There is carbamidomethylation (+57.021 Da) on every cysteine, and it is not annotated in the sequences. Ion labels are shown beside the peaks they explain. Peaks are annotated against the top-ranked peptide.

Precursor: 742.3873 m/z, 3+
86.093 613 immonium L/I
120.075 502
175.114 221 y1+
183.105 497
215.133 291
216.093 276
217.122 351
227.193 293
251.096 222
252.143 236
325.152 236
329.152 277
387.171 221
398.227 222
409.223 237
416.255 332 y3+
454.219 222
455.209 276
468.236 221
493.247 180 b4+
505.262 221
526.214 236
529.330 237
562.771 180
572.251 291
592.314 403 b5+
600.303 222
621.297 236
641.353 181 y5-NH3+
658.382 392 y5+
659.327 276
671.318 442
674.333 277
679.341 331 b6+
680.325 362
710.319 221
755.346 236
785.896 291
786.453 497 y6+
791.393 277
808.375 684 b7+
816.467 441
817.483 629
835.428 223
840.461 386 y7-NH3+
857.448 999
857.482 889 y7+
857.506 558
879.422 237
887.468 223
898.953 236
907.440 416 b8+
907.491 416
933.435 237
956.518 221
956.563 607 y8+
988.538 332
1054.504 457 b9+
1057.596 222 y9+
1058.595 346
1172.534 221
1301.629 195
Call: LNHQVSEVFNTVAQELLQR
Confidence: confident
Could also be: none in contention
Formula: C97H157N29O31 | Calculated monoisotopic mass: 2224.1600 Da | Error: -9.0 ppm | Explained intensity: 33% | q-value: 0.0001 | Protein match: Ras-related protein Rab-17 (RAB17, Q9H0T7) | Residues: 165-183 | Organism: Homo sapiens | Measured neutral mass: 2224.140 Da

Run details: Material from Homo sapiens was analysed. Digestion enzyme: trypsin. Measured on TripleTOF 5600.